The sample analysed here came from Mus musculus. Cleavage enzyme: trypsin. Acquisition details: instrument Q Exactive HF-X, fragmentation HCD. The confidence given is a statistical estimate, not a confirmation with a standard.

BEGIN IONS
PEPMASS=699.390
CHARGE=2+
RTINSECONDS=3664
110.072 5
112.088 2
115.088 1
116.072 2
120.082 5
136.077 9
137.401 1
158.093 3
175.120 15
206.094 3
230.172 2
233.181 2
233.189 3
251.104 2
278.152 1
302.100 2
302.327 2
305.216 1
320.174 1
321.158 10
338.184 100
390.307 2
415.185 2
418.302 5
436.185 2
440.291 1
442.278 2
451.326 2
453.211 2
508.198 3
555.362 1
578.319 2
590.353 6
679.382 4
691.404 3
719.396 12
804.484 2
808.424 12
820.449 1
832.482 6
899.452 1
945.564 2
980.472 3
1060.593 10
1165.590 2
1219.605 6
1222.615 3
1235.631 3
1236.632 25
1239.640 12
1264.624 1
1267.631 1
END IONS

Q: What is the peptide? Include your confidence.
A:
  [+304.2071]-LGDEILDYR - 99%

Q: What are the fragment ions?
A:
y2: 338.184
y1: 175.120
y6: 808.424
b4: 719.396
y2-NH3: 321.158
b7: 1060.593
imm Y: 136.077
b3: 590.353
b5: 832.482
b1: 418.302
y5: 679.382
y8: 980.472
y1-NH3: 158.093
a4: 691.404
a1: 390.307
y3-NH3: 436.185
int(GDE): 302.100
int(GDEI): 415.185
b6: 945.564
imm R-NH3: 112.088
y3: 453.211
a5: 804.484
tag ion: 305.216
y2-H2O: 320.174

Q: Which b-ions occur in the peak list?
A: b1, b3, b4, b5, b6 and b7.